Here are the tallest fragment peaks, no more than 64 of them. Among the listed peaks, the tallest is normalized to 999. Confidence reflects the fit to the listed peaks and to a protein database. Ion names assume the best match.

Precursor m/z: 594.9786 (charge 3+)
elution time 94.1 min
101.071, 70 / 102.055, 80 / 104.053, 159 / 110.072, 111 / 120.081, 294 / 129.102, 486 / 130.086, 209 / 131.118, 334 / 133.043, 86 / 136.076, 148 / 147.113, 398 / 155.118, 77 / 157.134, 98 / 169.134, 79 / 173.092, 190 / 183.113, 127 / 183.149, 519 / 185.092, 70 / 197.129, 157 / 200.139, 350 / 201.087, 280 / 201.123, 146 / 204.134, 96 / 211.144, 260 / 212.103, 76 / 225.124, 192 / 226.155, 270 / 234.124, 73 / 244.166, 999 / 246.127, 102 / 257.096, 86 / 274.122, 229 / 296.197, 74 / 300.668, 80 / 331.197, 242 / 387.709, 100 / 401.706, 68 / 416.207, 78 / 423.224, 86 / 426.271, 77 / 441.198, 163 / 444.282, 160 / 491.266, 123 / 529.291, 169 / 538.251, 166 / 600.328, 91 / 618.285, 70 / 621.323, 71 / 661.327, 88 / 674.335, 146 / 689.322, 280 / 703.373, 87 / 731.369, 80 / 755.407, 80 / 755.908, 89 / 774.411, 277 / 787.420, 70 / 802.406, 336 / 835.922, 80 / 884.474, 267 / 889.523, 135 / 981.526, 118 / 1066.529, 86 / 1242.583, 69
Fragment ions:
104.053 → immonium M
129.102 → y1-H2O
130.086 → y1-NH3
133.043 → immonium C(cam)
147.113 → y1
226.155 → y2-H2O
244.166 → y2
246.127 → a2
274.122 → b2
300.668 → b5^2+
331.197 → y3
401.706 → b7^2+
416.207 → GRMA internal
423.224 → PPID internal
426.271 → y4-H2O
441.198 → PIDD internal
444.282 → y4
491.266 → y9^2+
538.251 → PPIDD internal
600.328 → b5
661.327 → b12-H2O^2+
674.335 → y6
703.373 → a6
731.369 → b6
755.407 → y14^2+
755.908 → y14^2+ 13C
774.411 → a7
787.420 → y7
802.406 → b7
884.474 → y8
981.526 → y9
ID: IC[+57.0215]IGRMAPPIDDLSPK
Assignment confidence: firm
Modified residues: carbamidomethylation on C2; Calculated mass: 1781.9168 Da; Share of listed intensity explained: 54%; Protein match: PHD finger protein 3 (Phf3, B2RQG2); Protein positions: 1099-1114; Observed mass: 1781.914 Da; Residues whose order the peaks leave open: I1-C2, I3-R5

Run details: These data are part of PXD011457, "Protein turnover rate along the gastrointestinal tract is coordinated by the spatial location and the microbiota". Species sampled: Mus musculus. Experimental condition: fraction: SAX fraction pH 11. Protease for the digest: trypsin. MS/MS fragmentation: HCD.